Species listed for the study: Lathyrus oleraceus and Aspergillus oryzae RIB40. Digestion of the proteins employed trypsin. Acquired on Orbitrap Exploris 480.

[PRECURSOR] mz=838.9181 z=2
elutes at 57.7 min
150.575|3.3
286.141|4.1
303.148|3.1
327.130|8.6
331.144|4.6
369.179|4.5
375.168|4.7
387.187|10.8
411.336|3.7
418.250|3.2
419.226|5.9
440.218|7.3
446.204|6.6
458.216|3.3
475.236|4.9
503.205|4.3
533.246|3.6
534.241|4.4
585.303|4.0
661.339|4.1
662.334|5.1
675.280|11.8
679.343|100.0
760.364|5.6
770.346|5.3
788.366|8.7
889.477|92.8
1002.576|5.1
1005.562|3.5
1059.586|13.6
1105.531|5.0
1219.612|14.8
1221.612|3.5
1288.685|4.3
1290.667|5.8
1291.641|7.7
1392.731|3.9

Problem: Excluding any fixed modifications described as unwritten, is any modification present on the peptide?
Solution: Yes, report carbamidomethylation on C6.

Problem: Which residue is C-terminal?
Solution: Lysine (K)

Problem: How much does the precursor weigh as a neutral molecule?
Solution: 1675.822 Da; that is (m/z − 1.00728) times 2.

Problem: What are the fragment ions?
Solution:
- b(3), 286.14
- int(C(+57.02)GI), 331.14
- b(4)-H2O, 369.18
- int(PYN), 375.17
- b(4), 387.19
- y(4), 419.23
- b(5)-H2O, 440.22
- int(PYNA), 446.20
- b(5), 458.22
- int(PIPYN), 585.30
- y(6)-H2O, 661.34
- b(7), 675.28
- y(6), 679.34
- a(8), 760.36
- b(8)-H2O, 770.35
- b(8), 788.37
- y(8), 889.48
- y(9), 1002.58
- y(10), 1059.59
- y(11), 1219.61
- y(12), 1290.67

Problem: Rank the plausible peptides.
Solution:
- GDITAC(+57.02)GIPIPYNASK [0.99]